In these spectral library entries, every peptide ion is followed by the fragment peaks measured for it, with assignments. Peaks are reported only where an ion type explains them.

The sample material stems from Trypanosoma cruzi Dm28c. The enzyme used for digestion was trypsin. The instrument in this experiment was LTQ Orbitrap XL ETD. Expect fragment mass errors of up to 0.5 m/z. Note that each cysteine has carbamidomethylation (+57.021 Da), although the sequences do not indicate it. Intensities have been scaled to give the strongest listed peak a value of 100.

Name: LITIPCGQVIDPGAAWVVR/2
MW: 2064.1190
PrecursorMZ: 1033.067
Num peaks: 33
310.18 3 b3-H2O
328.10 4 b3
423.27 6 b4-H2O
559.29 4 y4
630.36 7 y5
813.09 100 y15^2+
855.43 92 y8
856.41 51 y8 iso1
865.47 3 b8-H2O
869.63 20 y16^2+
883.50 6 b8
920.04 4 y17^2+
964.58 7 b9-H2O
970.46 29 y9
971.45 16 y9 iso1
982.56 7 b9
1077.63 5 b10-H2O
1083.57 17 y10
1084.60 14 y10 iso1
1095.65 4 b10
1096.70 3 b10 iso1
1182.62 12 y11
1183.54 8 y11 iso1
1192.72 3 b11-H2O
1210.63 18 b11
1211.61 10 b11 iso1
1310.70 5 y12
1367.80 6 y13
1368.79 4 y13 iso1
1435.69 2 b14
1527.68 3 y14
1624.74 47 y15
1625.76 56 y15 iso1
Estimated probability: 99%

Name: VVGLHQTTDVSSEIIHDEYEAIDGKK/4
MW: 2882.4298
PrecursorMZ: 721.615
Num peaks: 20
447.28 4 y4
560.33 4 y5
612.12 11 y16^3+
631.45 9 y6
760.27 4 y7
766.10 24 y13^2+
830.58 15 y14^2+
836.50 4 b8
839.45 25 y22^3+
874.09 27 y15^2+
895.90 100 y24^3+
917.28 30 y16^2+
923.44 6 y8
929.12 31 y25^3+
951.46 12 b9
952.47 7 b9 iso1
967.07 13 y17^2+
1024.69 13 y18^2+
1050.46 6 b10
1167.64 5 y10
Estimated probability: 99%

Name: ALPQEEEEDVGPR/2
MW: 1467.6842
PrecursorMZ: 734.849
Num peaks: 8
329.18 2 y3
428.30 3 y4
543.37 1 y5
634.03 3 y11-H2O^2+
642.99 100 y11^2+
699.70 3 y12^2+
1059.52 2 y9
1060.47 1 y9 iso1
Estimated probability: 99%